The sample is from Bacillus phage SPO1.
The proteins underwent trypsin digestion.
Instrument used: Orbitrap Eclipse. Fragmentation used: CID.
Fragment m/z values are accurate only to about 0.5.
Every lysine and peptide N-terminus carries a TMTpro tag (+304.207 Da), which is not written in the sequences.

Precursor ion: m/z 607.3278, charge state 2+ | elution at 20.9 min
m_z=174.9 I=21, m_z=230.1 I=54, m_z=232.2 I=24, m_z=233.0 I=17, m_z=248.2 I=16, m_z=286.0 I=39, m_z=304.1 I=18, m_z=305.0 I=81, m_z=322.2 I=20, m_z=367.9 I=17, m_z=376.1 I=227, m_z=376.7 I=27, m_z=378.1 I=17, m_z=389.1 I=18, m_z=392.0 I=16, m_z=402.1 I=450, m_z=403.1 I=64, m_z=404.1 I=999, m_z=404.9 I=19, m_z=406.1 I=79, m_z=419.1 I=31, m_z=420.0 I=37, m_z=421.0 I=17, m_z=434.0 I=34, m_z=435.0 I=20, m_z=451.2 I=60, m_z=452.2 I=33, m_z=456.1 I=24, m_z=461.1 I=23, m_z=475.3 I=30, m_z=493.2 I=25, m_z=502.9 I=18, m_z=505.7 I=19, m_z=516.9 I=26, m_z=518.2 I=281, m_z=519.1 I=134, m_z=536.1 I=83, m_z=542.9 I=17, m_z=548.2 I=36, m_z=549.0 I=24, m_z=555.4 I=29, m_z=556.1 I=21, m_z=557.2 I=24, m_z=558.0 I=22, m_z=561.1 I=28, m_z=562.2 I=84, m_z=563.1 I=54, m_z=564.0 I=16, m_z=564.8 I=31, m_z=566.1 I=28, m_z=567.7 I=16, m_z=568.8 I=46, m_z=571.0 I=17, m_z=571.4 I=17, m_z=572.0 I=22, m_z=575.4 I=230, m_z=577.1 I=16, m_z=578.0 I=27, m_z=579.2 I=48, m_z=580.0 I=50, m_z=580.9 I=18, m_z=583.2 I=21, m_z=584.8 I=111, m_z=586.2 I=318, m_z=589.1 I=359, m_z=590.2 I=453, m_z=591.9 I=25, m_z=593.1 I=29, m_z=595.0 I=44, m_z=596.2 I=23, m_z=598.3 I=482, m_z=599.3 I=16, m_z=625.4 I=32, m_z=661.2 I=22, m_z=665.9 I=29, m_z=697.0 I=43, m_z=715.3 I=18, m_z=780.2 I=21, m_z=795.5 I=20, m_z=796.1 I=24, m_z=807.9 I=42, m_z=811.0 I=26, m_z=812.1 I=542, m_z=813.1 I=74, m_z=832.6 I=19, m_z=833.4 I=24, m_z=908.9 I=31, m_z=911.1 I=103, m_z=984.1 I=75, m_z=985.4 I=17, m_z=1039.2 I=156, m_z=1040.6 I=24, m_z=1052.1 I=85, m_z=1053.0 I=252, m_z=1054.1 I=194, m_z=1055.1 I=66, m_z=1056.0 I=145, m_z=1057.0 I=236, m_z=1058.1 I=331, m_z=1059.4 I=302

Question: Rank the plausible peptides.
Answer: TYQDVQR [good, 90%]

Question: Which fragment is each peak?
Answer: 174.9 is y1, 402.1 is y3, 403.1 is y3+i, 406.1 is b1, 516.9 is y4, 598.3 is prec-18^2, 812.1 is b4, 813.1 is b4+i, 911.1 is b5, 1039.2 is b6

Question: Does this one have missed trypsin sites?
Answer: No.

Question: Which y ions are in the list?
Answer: y1, y3 and y4.